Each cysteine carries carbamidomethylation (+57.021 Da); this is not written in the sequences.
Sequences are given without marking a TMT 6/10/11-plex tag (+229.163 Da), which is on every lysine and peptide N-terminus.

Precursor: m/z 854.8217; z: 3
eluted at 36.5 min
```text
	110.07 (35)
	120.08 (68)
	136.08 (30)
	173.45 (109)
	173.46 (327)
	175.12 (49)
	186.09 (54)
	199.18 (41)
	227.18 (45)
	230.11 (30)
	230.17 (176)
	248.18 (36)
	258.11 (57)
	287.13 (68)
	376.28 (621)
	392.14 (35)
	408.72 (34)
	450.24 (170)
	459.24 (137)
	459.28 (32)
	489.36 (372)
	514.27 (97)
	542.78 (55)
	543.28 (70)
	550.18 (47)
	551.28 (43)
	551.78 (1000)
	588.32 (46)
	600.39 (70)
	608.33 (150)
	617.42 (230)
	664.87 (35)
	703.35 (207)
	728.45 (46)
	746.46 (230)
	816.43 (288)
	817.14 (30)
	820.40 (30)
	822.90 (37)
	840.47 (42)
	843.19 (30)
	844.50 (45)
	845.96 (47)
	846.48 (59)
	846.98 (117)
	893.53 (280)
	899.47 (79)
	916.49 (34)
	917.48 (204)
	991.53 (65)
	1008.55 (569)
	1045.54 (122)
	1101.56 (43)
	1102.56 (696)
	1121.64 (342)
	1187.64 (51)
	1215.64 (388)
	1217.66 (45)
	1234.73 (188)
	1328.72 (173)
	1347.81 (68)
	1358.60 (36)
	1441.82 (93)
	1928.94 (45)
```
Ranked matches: {"TQEDLTQGLLLIDFEQLK": 0.99}
Modified residues: only the fixed ones
Calculated monoisotopic mass: 2561.4358 Da
Backbone bonds with an ion: 16 of 17
Residues the ladder does not order: T1-Q2
Fragment assignments: 376.28 y1 | 489.36 y2 | 617.42 y3 | 746.46 y4 | 893.53 y5 | 1008.55 y6 | 1121.64 y7 | 1234.73 y8 | 1347.81 y9 | 459.28 b2 | 588.32 b3 | 703.35 b4 | 816.43 b5 | 917.48 b6 | 1045.54 b7 | 1102.56 b8 | 1215.64 b9 | 1328.72 b10 | 1441.82 b11 | 600.39 y3-NH3 | 728.45 y4-H2O | 991.53 y6-NH3 | 899.47 b6-H2O | 1187.64 a9 | 186.09 int QG | 199.18 int LL-CO | 227.18 int LL | 230.11 int TQ | 258.11 int QE | 287.13 int TQG | 392.14 int DFE | 120.08 Imm-F | 230.17 cleaved tag

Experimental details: Organism: Homo sapiens. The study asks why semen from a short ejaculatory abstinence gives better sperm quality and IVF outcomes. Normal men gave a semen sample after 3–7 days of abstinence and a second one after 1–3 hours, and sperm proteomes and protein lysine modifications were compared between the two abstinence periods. Experimental condition: material: sperm from semen; clinical group: normal. Enzymatic digestion was performed using trypsin. Fragmentation by HCD; spectra measured on Orbitrap Fusion.